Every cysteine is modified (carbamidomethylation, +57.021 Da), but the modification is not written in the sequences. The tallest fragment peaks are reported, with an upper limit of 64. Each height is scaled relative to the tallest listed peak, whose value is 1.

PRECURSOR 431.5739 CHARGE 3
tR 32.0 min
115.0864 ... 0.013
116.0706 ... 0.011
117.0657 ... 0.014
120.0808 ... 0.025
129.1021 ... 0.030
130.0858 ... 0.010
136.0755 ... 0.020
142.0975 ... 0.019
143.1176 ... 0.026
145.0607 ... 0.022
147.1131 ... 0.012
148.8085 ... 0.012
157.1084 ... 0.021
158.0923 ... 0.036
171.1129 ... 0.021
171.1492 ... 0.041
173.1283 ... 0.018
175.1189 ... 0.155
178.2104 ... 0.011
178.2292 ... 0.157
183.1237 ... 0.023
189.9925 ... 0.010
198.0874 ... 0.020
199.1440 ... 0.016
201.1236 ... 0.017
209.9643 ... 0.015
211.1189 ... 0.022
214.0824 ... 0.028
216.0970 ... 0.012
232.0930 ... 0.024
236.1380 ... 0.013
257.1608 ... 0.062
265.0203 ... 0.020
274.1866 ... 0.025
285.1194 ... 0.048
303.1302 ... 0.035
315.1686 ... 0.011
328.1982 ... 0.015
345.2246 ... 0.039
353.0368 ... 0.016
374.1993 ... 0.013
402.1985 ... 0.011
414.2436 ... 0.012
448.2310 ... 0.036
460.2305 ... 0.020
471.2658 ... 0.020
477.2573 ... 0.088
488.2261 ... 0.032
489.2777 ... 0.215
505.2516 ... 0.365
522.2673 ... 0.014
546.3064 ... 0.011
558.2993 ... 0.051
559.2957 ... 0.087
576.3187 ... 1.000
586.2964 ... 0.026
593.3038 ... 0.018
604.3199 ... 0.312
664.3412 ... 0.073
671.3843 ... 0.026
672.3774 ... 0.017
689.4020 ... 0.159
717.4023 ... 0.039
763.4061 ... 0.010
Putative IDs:
* RAYGGVLSGSAVR | 99%
Monoisotopic mass: 1291.6997 Da
Precursor error: +0.1 ppm
Explained intensity: 49%
Backbone bonds with an ion: 8 of 12
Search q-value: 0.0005
Neutral mass: 1291.700 Da
Specificity: one end was not made by the enzyme
Ions assigned:
- 505.2516: b5+
- 604.3199: b6+
- 489.2777: y5+
- 175.1189: y1+
- 477.2573: a5+
- 257.1608: y2-NH3+
- 558.2993: y6-H2O+
- 345.2246: y3+
- 717.4023: b7+
- 158.0923: y1-NH3+
- 448.2310: b4+
- 303.1302: int. SGSA
- 488.2261: b5-NH3+
- 214.0824: int. SGS-H2O
- 671.3843: y7-H2O+
- 143.1176: int. AV-CO
- 274.1866: y2+
- 232.0930: int. SGS
- 145.0607: int. SG
- 211.1189: b2-NH3+
- 171.1129: int. AV
- 157.1084: y1-H2O+
- 471.2658: y5-H2O+
- 198.0874: int. GSA-H2O
- 136.0755: Imm-Y
- 173.1283: int. LS-CO
- 201.1236: int. LS
- 328.1982: y3-NH3+
- 117.0657: int. SG-CO
- 236.1380: y5-H2O++
- 414.2436: y4-H2O+
- 216.0970: int. GSA
- 315.1686: int. GSAV

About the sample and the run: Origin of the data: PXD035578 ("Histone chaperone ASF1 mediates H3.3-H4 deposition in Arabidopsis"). Sample: Arabidopsis thaliana. Recorded for this sample: strain: Col-0; method: IP-MS, 140 min gradient, Orbitrap. Protein digestion was performed with trypsin. Fragment ions were generated by HCD.